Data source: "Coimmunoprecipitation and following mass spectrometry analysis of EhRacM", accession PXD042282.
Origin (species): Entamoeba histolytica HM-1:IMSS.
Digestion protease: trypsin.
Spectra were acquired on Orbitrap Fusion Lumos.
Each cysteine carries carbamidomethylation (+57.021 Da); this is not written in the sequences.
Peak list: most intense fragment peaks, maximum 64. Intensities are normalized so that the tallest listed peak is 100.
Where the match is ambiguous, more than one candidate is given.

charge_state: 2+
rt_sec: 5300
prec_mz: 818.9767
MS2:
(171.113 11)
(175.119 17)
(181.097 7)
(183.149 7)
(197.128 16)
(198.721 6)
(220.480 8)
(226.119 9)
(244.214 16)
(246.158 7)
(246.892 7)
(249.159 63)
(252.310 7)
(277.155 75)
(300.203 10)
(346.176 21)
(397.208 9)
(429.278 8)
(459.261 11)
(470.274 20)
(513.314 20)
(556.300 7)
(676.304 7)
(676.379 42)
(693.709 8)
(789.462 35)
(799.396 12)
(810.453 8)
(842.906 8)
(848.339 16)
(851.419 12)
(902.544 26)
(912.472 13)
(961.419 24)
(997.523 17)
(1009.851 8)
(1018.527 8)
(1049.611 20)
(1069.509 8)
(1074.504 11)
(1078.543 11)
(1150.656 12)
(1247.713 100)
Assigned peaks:
- 175.119: y1
- 513.314: y4
- 676.379: y5
- 789.462: y6
- 902.544: y7
- 1049.611: y8
- 1150.656: y9
- 1247.713: y10
- 277.155: b2
- 249.159: a2
- 346.176: internal PTF
- 459.261: internal IPTF
Putative IDs:
- IYIPTFLIYPIQR (0.99)
Mods: none
Molecular formula: C82H125N17O18
Monoisotopic mass: 1635.9389 Da
Matched intensity: 57%
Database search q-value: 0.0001
Protein: DH domain-containing protein (EHI_158230, C4M2E2)
Protein positions: 542-554
Observed mass: 1635.939 Da
Residues the ladder does not order: I1-Y2, P10-Q12